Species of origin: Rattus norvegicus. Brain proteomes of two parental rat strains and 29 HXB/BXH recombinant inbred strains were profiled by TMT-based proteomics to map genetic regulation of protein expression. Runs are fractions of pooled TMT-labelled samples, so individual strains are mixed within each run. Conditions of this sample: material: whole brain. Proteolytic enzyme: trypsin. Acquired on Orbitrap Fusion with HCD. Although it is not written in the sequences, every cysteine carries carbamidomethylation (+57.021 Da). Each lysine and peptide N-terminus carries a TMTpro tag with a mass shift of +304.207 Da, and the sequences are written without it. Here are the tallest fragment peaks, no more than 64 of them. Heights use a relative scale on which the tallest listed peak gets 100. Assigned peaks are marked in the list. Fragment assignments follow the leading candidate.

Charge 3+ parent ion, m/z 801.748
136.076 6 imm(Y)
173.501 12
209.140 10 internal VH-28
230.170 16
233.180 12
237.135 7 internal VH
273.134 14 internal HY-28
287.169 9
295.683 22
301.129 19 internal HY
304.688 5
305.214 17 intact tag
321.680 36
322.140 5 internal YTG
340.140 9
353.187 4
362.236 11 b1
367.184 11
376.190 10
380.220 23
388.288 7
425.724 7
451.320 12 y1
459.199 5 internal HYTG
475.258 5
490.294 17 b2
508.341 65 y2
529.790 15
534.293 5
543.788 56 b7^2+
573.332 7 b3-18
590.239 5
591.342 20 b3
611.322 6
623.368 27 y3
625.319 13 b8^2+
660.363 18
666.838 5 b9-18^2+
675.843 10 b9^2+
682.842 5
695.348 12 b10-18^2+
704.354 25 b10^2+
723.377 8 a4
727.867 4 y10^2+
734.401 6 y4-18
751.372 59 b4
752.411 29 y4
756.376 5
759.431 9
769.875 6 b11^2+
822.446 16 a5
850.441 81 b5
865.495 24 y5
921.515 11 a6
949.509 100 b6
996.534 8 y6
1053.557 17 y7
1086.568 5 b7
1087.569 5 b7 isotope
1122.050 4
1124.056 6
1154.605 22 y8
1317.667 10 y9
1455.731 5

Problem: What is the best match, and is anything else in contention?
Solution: {"GQTCVVHYTGMLEDGK": "near certain"}

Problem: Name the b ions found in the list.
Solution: b1, b2, b3, b4, b5, b6, b7, b8, b9, b10 and b11.

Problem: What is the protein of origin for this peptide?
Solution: Peptidyl-prolyl cis-trans isomerase FKBP1A (Fkbp1a, Q62658), residues 20 to 35.